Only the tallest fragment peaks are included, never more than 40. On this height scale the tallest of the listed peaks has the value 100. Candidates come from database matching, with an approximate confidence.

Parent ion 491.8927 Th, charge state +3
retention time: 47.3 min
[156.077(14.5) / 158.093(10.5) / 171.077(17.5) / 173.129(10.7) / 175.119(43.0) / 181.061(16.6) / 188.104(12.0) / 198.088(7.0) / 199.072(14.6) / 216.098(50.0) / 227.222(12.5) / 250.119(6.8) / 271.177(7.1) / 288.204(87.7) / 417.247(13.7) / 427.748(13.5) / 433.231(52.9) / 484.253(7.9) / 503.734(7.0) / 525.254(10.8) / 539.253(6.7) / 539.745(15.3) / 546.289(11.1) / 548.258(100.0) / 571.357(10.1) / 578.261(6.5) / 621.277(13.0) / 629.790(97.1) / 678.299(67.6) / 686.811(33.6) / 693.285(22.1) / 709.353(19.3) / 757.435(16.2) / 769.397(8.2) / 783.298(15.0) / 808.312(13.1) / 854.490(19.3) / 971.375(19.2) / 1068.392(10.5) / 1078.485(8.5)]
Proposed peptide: TNYN(deam)DRYEEIR
Probability: 0.90
Modifications: deamidation on N4
Theoretical neutral mass: 1472.6532 Da
Bond coverage: 9 of 10
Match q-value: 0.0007
From protein: 60S ribosomal protein L7a (rpl7a, Q6PBZ1)
Measured neutral mass: 1472.656 Da
Order taken from the database: N4-D5
Annotation:
- y8^2, 548.26
- y9^2, 629.79
- y2, 288.20
- y10-NH3^2, 678.30
- y6^2, 433.23
- b2, 216.10
- y1, 175.12
- y10^2, 686.81
- y5, 709.35
- y8-NH3^2, 539.75
- b2-NH3, 199.07
- y3, 417.25
- y9-NH3^2, 621.28
- a2, 188.10
- y4, 546.29
- y1-NH3, 158.09
- y8-NH3, 1078.49
- y2-NH3, 271.18
- b2-H2O, 198.09
- y8-H2O^2, 539.25
- RYEE internal, 578.26

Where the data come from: Species: Danio rerio. The sample was digested using trypsin. Note that fragmentation was by HCD.